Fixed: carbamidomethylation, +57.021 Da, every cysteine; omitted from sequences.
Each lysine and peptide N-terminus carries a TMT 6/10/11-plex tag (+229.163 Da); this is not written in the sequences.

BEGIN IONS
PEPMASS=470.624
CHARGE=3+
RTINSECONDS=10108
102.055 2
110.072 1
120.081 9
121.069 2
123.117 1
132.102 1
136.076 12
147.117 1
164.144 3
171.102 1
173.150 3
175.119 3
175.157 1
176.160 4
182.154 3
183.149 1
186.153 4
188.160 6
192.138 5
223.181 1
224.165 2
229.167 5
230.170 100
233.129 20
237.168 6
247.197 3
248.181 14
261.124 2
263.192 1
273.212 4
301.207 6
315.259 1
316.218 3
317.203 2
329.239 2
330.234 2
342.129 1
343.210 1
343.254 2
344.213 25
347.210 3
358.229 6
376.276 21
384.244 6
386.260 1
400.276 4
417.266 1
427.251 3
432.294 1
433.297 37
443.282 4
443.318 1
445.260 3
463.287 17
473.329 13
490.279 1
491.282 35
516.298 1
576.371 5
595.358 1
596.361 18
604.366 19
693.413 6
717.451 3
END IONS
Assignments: 120.081 -> immonium F | 136.076 -> immonium Y | 230.170 -> tag ion | 233.129 -> int. PY-CO | 261.124 -> int. PY | 316.218 -> a1 | 344.213 -> b1 | 347.210 -> y4^2 | 376.276 -> y1 | 433.297 -> y2 | 463.287 -> a2 | 491.282 -> b2 | 576.371 -> a3 | 596.361 -> y3 | 604.366 -> b3 | 693.413 -> y4 | 717.451 -> b4
Call: NFLLPYGK [99%]
Modifications: only the fixed ones; Molecular formula: C63[13C]8H110N12[15N]2O15; Calculated monoisotopic mass: 1408.8484 Da; Explained intensity: 70%; Backbone bonds with an ion: 7 of 7; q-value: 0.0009; Order not shown by the fragments: none

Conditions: Digestion protease: trypsin. For these measurements the instrument was Q Exactive HF and fragmentation was done by HCD.